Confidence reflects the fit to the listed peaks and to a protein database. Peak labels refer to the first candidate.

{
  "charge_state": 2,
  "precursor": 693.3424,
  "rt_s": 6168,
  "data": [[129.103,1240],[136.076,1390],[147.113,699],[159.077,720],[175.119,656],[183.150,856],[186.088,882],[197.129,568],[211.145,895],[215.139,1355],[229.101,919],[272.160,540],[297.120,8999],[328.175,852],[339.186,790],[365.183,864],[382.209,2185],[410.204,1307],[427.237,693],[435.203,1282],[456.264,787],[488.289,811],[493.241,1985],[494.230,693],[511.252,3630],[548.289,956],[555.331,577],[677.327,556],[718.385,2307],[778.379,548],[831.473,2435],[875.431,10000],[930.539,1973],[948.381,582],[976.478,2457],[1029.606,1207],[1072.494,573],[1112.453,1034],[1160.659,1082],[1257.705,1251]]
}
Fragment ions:
ion	m/z
y1-18	129.103
y1	147.113
int GQ	186.088
int IT-18	197.129
int IT	215.139
b3	297.120
a4	382.209
b4	410.204
y3	435.203
b5-18	493.241
b5-17	494.230
b5	511.252
y4	548.289
y5	677.327
y6	778.379
y7	875.431
y8	976.478
Putative peptide: (-17.03)-QGQITPTELC(+57.02)QK
Estimated confidence: 99%
Also possible: none in contention
PTMs: cyclisation to pyroglutamate on the N-terminus and carbamidomethylation on C10 | Monoisotopic mass: 1384.6657 Da | Share of listed intensity explained: 62% | From protein: Glutamyl-tRNA(Gln) amidotransferase subunit A, mitochondrial (QRSL1, Q9H0R6) | Position in protein: 15-26 | Protein's organism: Homo sapiens | Observed mass: 1384.670 Da | Residues whose order the peaks leave open: Q1-Q3, C10-Q11

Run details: Organism: Homo sapiens. The sample: strain: HEK293T; material: cells; method: Q Exactive, data-dependent MS/MS. enzyme=trypsin. The fragmentation method was HCD.